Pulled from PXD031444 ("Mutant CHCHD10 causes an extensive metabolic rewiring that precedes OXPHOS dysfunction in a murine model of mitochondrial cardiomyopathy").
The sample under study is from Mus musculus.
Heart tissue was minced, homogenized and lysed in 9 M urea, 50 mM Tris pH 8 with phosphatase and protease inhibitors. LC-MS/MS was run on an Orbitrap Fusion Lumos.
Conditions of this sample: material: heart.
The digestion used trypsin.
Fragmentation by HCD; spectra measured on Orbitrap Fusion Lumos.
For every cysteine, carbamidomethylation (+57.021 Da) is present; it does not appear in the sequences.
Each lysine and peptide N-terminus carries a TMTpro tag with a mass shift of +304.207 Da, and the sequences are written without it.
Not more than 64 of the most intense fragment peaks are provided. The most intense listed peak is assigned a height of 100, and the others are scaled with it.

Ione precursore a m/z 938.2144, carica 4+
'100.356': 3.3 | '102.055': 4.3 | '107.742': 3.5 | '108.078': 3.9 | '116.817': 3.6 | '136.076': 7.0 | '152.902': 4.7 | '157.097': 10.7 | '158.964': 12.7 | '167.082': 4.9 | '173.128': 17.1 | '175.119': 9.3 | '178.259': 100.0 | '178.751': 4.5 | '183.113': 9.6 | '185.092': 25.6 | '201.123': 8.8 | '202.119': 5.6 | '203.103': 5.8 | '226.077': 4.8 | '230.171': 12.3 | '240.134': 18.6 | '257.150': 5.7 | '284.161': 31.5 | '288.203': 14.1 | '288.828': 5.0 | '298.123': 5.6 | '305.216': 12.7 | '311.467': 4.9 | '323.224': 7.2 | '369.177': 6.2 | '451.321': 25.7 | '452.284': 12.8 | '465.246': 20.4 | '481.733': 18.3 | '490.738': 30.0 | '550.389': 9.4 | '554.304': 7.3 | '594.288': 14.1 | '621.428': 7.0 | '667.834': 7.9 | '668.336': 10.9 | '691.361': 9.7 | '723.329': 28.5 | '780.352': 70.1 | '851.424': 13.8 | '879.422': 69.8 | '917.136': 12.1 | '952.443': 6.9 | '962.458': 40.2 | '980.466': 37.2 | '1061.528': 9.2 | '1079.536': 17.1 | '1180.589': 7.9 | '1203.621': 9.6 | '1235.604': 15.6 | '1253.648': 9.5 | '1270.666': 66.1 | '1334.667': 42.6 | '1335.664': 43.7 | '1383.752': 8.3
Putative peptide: CEEGVTVTTPSMSGAGSYLALPALTNM[Oxidation]HHELR (prob. 90%)
PTMs: oxidation on M27
Molecular formula: C153[13C]7H258N42[15N]2O53S3
Explained intensity: 55%
Protein match: Basement membrane-specific heparan sulfate proteoglycan core protein (Hspg2, E9PZ16)
Protein positions: 3914-3945
Organism: Mus musculus
Fragment matches: 175.119 -> y1, 288.203 -> y2, 554.304 -> y4, 691.361 -> y5, 952.443 -> y7, 1334.667 -> y11, 667.834 -> y11^2+, 465.246 -> b1, 594.288 -> b2, 723.329 -> b3, 780.352 -> b4, 879.422 -> b5, 980.466 -> b6, 1079.536 -> b7, 1180.589 -> b8, 1270.666 -> y11-64, 1383.752 -> y12-64, 962.458 -> b6-18, 1061.528 -> b7-18, 851.424 -> a5, 102.055 -> Imm-E, 136.076 -> Imm-Y, 305.216 -> cleaved tag, 668.336 -> y11^2+ isotope, 1335.664 -> y11 isotope